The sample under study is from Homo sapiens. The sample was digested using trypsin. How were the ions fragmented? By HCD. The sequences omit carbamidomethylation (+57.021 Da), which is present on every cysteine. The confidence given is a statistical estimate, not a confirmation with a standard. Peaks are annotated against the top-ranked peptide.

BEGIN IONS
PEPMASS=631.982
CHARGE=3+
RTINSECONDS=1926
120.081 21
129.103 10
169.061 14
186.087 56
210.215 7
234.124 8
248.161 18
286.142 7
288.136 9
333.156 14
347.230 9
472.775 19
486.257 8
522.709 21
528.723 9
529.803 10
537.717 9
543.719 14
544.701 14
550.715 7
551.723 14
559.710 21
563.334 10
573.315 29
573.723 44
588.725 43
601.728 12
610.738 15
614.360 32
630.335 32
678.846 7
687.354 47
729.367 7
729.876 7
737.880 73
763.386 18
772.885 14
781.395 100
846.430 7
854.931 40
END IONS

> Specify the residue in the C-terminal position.
R, arginine.

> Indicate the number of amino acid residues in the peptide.
The peptide has 18 residues.

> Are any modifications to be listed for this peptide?
No.

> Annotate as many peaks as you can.
immonium F 120.08, b2-17 169.06, b2 186.09, b3 333.16, y9^2+ 472.78, y5 563.33, y11^2+ 573.32, y12^2+ 630.34, y13-17^2+ 678.85, y13^2+ 687.35, y14-17^2+ 729.37, y14^2+ 737.88, y15-17^2+ 772.89, y15^2+ 781.40, y16^2+ 854.93

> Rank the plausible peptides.
ANFSTNNSNPGARPPPPR
Certainty: 99%

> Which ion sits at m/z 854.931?
Ion y16^2+ is the peak at m/z 854.931: the last 16 residues (FSTNNSNPGARPPPPR), charge 2+.